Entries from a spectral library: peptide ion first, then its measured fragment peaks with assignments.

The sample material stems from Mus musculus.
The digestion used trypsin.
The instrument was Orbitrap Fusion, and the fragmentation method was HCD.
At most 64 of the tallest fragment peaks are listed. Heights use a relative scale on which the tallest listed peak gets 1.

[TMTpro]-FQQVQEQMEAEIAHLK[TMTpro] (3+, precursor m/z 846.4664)
(101.071, 0.09) [imm(Q)]  (110.071, 0.46) [imm(H)]  (120.081, 0.11) [imm(F)]  (136.076, 0.20)  (173.499, 0.38)  (209.104, 0.13) [internal AH]  (230.114, 0.09) [internal QE-CO]  (230.171, 0.18)
(233.181, 0.08)  (258.109, 0.15) [internal QE]  (267.109, 0.08)  (305.215, 0.21) [tag ion]  (323.226, 0.10)  (351.236, 0.21) [y3++]  (376.254, 0.17)  (386.755, 0.18) [y4++]
(388.290, 0.09)  (390.305, 0.09)  (402.234, 0.16)  (418.299, 0.14)  (447.290, 0.10)  (450.318, 0.08)  (451.322, 0.97) [y1]  (451.768, 0.25)
(452.284, 0.11) [b1]  (465.247, 0.08)  (504.314, 0.09)  (505.332, 0.08)  (532.792, 0.09)  (533.298, 0.09)  (564.406, 1.00) [y2]  (575.349, 0.08)
(580.344, 0.11) [b2]  (625.344, 0.10)  (635.444, 0.52)  (689.375, 0.10)  (690.376, 0.66)  (701.465, 0.31) [y3]  (708.403, 0.21) [b3]  (747.460, 0.17)
(762.380, 0.08)  (762.900, 0.10)  (772.503, 0.51) [y4]  (788.497, 0.16)  (803.460, 0.59)  (807.471, 0.25) [b4]  (840.804, 0.08)  (875.463, 0.09)
(878.499, 0.09)  (901.541, 0.19)  (902.529, 0.82)  (935.528, 0.15) [b5]  (952.494, 0.10)  (988.008, 0.15)  (993.531, 0.08)  (1014.628, 0.17) [y6]
(1064.575, 0.14) [b6]  (1065.589, 0.31)  (1143.672, 0.10)  (1166.640, 0.10)  (1188.638, 0.10)  (1372.777, 0.09)  (1473.828, 0.08)  (1636.877, 0.09)
ID confidence: very likely, 90%

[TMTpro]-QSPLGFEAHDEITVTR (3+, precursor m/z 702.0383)
(102.055, 0.11) [imm(E)]  (110.072, 0.66) [imm(H)]  (120.081, 0.52) [imm(F)]  (156.077, 0.38)  (173.496, 0.55)  (173.506, 0.16)  (175.119, 0.33) [y1]  (177.103, 0.10)
(199.071, 0.10)  (226.119, 0.12)  (230.171, 0.17)  (253.094, 0.13) [internal HD]  (258.180, 0.15)  (259.141, 0.10) [y2-NH3]  (305.216, 0.21) [tag ion]  (309.184, 0.17)
(342.142, 0.19)  (369.729, 0.49)  (378.734, 0.24)  (388.291, 0.15)  (394.238, 0.10)  (401.728, 0.15)  (414.252, 0.29)  (418.300, 0.54)
(433.275, 0.30) [b1]  (451.322, 0.37)  (457.169, 0.20)  (476.285, 0.23) [y4]  (485.753, 0.47) [y8++]  (502.298, 0.15) [b2-H2O]  (520.307, 0.72) [b2]  (521.271, 0.12) [y9++]
(535.326, 0.13)  (544.201, 0.39)  (586.391, 0.27)  (589.368, 0.26) [y5]  (657.285, 0.24)  (661.461, 0.12)  (678.374, 0.10)  (687.439, 0.23)
(687.839, 0.12) [y12++]  (693.853, 0.11) [b10++]  (718.412, 0.59) [y6]  (730.444, 0.30) [b4]  (737.522, 0.18)  (752.477, 0.14)  (756.461, 0.19)  (758.376, 0.14) [b11++]
(774.466, 0.19)  (787.466, 0.69) [b5]  (819.457, 0.12)  (820.456, 0.14)  (833.438, 1.00) [y7]  (845.509, 0.16)  (934.536, 0.14) [b6]  (970.497, 0.58) [y8]
(974.551, 0.18)  (1041.536, 0.50) [y9]  (1063.579, 0.27) [b7]  (1134.614, 0.21) [b8]  (1170.576, 0.30) [y10]  (1317.640, 0.12) [y11]  (1374.667, 0.32) [y12]  (1584.807, 0.18) [y14]
ID confidence: near certain, 99%

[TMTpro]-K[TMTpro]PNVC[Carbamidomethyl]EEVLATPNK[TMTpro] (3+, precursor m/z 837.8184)
(136.076, 0.05)  (154.005, 0.05)  (170.924, 0.05)  (173.193, 0.04)  (173.493, 0.19)  (173.502, 0.82)  (175.120, 0.05)  (179.554, 0.04)
(181.616, 0.05)  (212.103, 0.05) [internal PN]  (216.100, 0.05)  (230.171, 0.19)  (233.181, 0.08)  (246.157, 0.10)  (298.174, 0.05)  (305.216, 0.22) [tag ion]
(323.225, 0.07)  (331.713, 0.15) [y3++]  (369.263, 0.20) [b1++]  (376.254, 0.08)  (388.290, 0.11)  (451.322, 0.48) [y1]  (474.812, 0.09) [b3++]  (476.699, 0.07)
(476.752, 0.09)  (476.794, 0.10)  (476.833, 0.07)  (564.406, 0.08)  (565.365, 0.15) [y2]  (566.224, 0.05)  (575.389, 0.06)  (604.362, 0.08) [b5++]
(604.857, 0.09)  (654.886, 0.10)  (662.418, 0.84) [y3]  (668.883, 0.28) [b6++]  (693.449, 0.06)  (699.443, 0.06)  (705.371, 0.06)  (719.407, 0.09)
(729.291, 0.09) [internal PNVC[Carbamidomethyl]EE]  (733.404, 1.00) [b7++]  (737.519, 0.30) [b1]  (763.467, 0.24) [y4]  (764.481, 0.14)  (768.943, 0.14)  (782.939, 0.80) [b8++]  (834.503, 0.20) [y5]
(839.482, 0.27) [b9++]  (874.494, 0.06)  (875.000, 0.18) [b10++]  (947.585, 0.12) [y6]  (976.489, 0.07)  (1176.129, 0.17)  (1179.138, 0.11)  (1239.408, 0.07)
(1305.672, 0.07)  (1513.785, 0.07)  (1514.798, 0.07)  (1517.812, 0.07)  (1849.082, 0.09)  (1904.546, 0.07)  (1911.605, 0.07)  (1923.703, 0.06)
ID confidence: near certain, 99%

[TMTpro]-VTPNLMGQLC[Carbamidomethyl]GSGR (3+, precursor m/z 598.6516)
(101.071, 0.06) [imm(Q)]  (104.053, 0.06) [imm(M)]  (120.081, 0.28)  (136.076, 0.07)  (157.098, 0.15)  (167.082, 0.17)  (173.499, 0.55)  (175.120, 0.09) [y1]
(185.093, 0.25)  (186.088, 0.05)  (197.129, 0.08)  (212.104, 0.11)  (215.140, 0.18)  (227.177, 0.09)  (230.172, 0.08)  (233.181, 0.09)
(274.692, 0.12)  (280.166, 0.07)  (305.092, 0.07) [internal C[Carbamidomethyl]GS]  (305.217, 0.23) [tag ion]  (314.152, 0.18)  (332.162, 0.21)  (376.197, 0.17) [y4]  (388.292, 0.13)
(391.198, 0.08)  (404.287, 0.20) [b1]  (415.266, 0.07)  (418.254, 0.06)  (418.301, 0.05)  (445.245, 0.06)  (451.324, 0.59)  (476.795, 0.06)
(477.184, 0.08)  (477.298, 0.13)  (487.324, 0.09) [b2-H2O]  (505.335, 0.49) [b2]  (508.345, 1.00)  (535.307, 0.06)  (536.227, 0.29) [y5]  (548.376, 0.17)
(564.408, 0.10)  (580.413, 0.08)  (621.431, 0.36)  (622.432, 0.44)  (649.314, 0.19) [y6]  (688.440, 0.08) [a4]  (703.412, 0.11)  (706.393, 0.07)
(715.429, 0.06)  (716.432, 0.66) [b4]  (756.869, 0.05)  (761.046, 0.06)  (766.396, 0.06)  (768.495, 0.11)  (769.500, 0.23)  (801.516, 0.07)
(817.367, 0.08) [y8-NH3]  (829.517, 0.21) [b5]  (834.394, 0.54) [y8]  (855.531, 0.09)  (856.532, 0.18)  (949.501, 0.05)  (953.584, 0.07)  (965.435, 0.24) [y9]
ID confidence: near certain, 99%